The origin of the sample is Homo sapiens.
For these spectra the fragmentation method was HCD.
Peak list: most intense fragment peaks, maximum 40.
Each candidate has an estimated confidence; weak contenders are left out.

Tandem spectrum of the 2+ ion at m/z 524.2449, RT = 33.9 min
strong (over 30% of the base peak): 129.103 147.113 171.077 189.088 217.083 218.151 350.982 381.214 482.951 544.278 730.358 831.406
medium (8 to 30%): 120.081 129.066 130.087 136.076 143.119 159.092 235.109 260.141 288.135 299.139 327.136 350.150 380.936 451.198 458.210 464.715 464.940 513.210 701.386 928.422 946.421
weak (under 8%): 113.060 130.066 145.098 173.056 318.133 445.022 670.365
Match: TDTWYYAK (0.99)
PTMs: none
Theoretical neutral mass: 1046.4709 Da
Stretches of unproven order: T1-D2
Assignments: 129.103: y1-H2O; 130.087: y1-NH3; 136.076: imm Y; 147.113: y1; 159.092: imm W; 189.088: a2; 217.083: b2; 218.151: y2; 235.109: int YA; 260.141: int TW-CO; 288.135: int TW; 299.139: int YY-CO; 318.133: b3; 327.136: int YY; 350.150: int WY; 381.214: y3; 451.198: int TWY; 464.715: y7-H2O 2+; 544.278: y4; 730.358: y5; 831.406: y6; 928.422: y7-H2O